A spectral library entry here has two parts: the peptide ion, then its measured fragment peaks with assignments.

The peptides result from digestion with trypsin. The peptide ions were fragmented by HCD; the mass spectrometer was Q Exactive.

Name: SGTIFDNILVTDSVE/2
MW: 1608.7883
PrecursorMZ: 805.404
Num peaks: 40
120.081 16 immonium F
129.103 16
130.050 14 y1-H2O
136.076 14
148.061 90 y1
159.113 20 int(SV-CO)
187.109 27 int(SV)
201.124 16 int(VT)
217.083 15 int(TD)
228.099 21 b3-H2O
246.110 31 b3
247.130 53 y2
284.126 17
286.105 100 int(TDS-H2O)
304.115 35 int(TDS)
313.188 15
334.162 15 y3
341.184 28 b4-H2O
357.179 22
359.194 16 b4
385.174 73
403.184 36 int(VTDS)
456.248 14 int(DNIL)
484.242 17
490.232 15 int(IFDN)
498.258 14
502.253 14
550.238 43 y5
649.307 14 y6
717.325 14 b7-H2O
718.309 21 b7-NH3
735.335 14 b7
830.406 34 b8-H2O
831.397 31 b8-NH3
848.418 64 b8
926.465 16
943.488 34 b9-H2O
961.503 46 b9
1042.561 34 b10-H2O
1060.572 45 b10
Conf.: secure, 99%